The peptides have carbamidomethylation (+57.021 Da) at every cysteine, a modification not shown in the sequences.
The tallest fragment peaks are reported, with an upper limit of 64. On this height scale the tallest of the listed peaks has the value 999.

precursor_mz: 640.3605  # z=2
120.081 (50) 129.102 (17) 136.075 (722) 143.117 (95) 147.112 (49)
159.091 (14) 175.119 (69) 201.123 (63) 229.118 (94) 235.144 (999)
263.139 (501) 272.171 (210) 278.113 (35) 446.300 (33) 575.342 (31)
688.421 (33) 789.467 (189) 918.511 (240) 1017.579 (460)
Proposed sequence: YVVETIESLVK
Match confidence: 99%
Elemental formula: C59H98N12O19
Theoretical neutral mass: 1278.7071 Da
Precursor error: -0.5 ppm
Intensity explained: 88%
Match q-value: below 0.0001
From protein: DNA helicase II (uvrD, Q88C31)
Order taken from the database: Y1-V2, S8-V10
What each peak is:
120.081 (50)[unknown] 129.102 (17)[y1-H2O+] 136.075 (722)[imm. Y] 143.117 (95)[unknown] 147.112 (49)[y1+]
159.091 (14)[unknown] 175.119 (69)[unknown] 201.123 (63)[int(SL)] 229.118 (94)[int(VE)] 235.144 (999)[a2+]
263.139 (501)[b2+] 272.171 (210)[unknown] 278.113 (35)[unknown] 446.300 (33)[y4+] 575.342 (31)[y5+]
688.421 (33)[y6+] 789.467 (189)[y7+] 918.511 (240)[y8+] 1017.579 (460)[y9+]

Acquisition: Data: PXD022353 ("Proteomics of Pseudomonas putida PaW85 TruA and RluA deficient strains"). Origin (species): Pseudomonas putida KT2440. Protein digestion was performed with trypsin. What were the spectra measured on? LTQ Orbitrap XL.